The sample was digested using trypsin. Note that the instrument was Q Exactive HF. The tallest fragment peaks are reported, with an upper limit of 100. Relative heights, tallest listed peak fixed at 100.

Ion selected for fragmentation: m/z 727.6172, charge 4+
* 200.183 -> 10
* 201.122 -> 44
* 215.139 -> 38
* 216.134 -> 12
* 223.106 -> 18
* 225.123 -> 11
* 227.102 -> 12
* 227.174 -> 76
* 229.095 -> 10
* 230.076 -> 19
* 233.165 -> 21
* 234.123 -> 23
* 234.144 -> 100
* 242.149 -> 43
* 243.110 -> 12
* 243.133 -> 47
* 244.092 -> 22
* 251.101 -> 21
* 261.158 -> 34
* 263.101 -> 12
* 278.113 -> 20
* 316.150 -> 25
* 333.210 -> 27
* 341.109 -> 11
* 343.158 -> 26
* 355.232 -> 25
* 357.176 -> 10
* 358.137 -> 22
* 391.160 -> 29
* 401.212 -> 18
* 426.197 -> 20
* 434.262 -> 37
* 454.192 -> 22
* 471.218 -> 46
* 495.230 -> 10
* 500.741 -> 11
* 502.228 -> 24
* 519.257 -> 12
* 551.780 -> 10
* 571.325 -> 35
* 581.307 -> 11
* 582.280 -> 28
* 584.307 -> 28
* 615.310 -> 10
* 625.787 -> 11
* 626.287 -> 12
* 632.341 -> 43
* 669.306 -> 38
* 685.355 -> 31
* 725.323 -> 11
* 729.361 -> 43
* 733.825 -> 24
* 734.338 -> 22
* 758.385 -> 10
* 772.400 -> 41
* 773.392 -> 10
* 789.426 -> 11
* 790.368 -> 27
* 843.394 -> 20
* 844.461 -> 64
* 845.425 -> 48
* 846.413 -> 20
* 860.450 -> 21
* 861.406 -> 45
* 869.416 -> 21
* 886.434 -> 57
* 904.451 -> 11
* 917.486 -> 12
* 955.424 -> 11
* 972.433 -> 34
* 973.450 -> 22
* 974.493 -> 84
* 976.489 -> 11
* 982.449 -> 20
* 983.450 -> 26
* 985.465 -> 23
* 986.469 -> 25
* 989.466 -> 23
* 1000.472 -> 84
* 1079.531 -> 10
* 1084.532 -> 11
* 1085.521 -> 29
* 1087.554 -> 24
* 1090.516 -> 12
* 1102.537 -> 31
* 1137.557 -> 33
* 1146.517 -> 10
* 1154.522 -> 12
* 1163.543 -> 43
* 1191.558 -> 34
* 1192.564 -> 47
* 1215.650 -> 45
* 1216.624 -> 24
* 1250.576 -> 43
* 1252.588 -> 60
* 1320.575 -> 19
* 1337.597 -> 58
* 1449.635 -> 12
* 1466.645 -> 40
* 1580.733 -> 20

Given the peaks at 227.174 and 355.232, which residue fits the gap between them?
Difference 128.058, in line with glutamine (Q) (residue mass 128.059).

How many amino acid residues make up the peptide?
A total of 25 residues.

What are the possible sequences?
ILQNDLKFDQILESSYNNSNHTVSK
Confidence: 99%
Other candidates: none

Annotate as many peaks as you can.
y2 = 234.14; y3 = 333.21; y4 = 434.26; y5 = 571.33; y6 = 685.36; y7 = 772.40; y8 = 886.43; y9 = 1000.47; y9++ = 500.74; y10 = 1163.54; y10++ = 582.28; y11 = 1250.58; y11++ = 625.79; y12 = 1337.60; y12++ = 669.31; y13 = 1466.65; y13++ = 733.83; y14++ = 790.37; b2 = 227.17; b3 = 355.23; b5 = 584.31; b10 = 1215.65; y2-H2O = 216.13; y8-NH3 = 869.42; y9-NH3 = 983.45; y10-NH3 = 1146.52; y12-NH3 = 1320.58; y13-NH3 = 1449.64; y13-NH3++ = 725.32; int(NDL) = 343.16; int(DQI) = 357.18; int(QND) = 358.14; int(FDQ) = 391.16; int(LQND) = 471.22; int(KFDQ) = 519.26; y11++ iso1 = 626.29

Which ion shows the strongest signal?
m/z 234.144 is labelled y2, which refers to the last 2 residues (SK), charge 1+.

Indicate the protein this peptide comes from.
ARS-binding factor 1 (ABF1, P14164), residues 359 to 383.

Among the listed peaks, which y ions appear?
y2, y3, y4, y5, y6, y7, y8, y9, y10, y11, y12, y13 and y14.